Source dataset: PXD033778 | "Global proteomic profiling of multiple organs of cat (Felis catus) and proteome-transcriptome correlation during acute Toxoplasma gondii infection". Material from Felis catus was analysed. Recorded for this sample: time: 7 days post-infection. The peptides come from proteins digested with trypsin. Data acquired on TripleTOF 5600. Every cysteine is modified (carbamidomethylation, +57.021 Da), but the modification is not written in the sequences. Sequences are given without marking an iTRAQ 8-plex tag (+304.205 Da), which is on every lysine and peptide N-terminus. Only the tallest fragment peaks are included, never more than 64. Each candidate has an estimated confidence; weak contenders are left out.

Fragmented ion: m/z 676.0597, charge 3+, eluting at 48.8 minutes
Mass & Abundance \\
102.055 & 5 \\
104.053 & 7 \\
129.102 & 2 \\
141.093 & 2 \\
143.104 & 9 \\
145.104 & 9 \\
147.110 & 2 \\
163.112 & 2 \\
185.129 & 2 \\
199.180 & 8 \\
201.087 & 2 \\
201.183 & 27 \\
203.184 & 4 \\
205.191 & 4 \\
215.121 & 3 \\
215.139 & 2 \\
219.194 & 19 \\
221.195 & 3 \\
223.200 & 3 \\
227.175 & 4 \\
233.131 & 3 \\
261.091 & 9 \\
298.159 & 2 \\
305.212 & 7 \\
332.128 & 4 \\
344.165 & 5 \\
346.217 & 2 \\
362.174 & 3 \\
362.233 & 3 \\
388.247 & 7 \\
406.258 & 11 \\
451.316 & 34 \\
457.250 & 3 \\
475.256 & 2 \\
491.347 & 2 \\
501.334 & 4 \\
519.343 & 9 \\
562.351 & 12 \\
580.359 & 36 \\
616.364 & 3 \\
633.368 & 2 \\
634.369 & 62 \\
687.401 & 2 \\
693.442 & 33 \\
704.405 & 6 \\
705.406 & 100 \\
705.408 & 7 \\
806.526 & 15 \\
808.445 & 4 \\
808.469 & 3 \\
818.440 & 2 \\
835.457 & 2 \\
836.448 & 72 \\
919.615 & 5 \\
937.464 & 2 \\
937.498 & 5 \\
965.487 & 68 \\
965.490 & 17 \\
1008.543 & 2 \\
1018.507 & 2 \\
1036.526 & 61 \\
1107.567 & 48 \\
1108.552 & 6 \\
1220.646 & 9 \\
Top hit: TLDAMEAALLLEK
ID confidence: 99%
Alternative assignments: none
PTMs: only the fixed ones
Chemical formula: C76[13C]14H156N20[15N]2O27S
Mass error: -3.4 ppm
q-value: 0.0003
Observed mass: 2025.157 Da
Order taken from the database: none
Ions assigned: 102.055: immonium E; 104.053: immonium M; 185.129: internal-AL; 199.180: internal-LL-CO; 201.087: internal-EA; 227.175: internal-LL; 261.091: internal-ME; 305.212: intact tag; 332.128: internal-AME; 406.258: b(1); 451.316: y(1); 491.347: a(2); 501.334: b(2)-H2O; 519.343: b(2); 562.351: y(2)-H2O; 580.359: y(2); 616.364: b(3)-H2O; 634.369: b(3); 687.401: b(4)-H2O; 693.442: y(3); 705.408: b(4); 806.526: y(4); 818.440: b(5)-H2O; 836.448: b(5); 919.615: y(5); 937.498: a(6); 965.490: b(6); 1018.507: b(7)-H2O; 1036.526: b(7); 1107.567: b(8); 1220.646: b(9)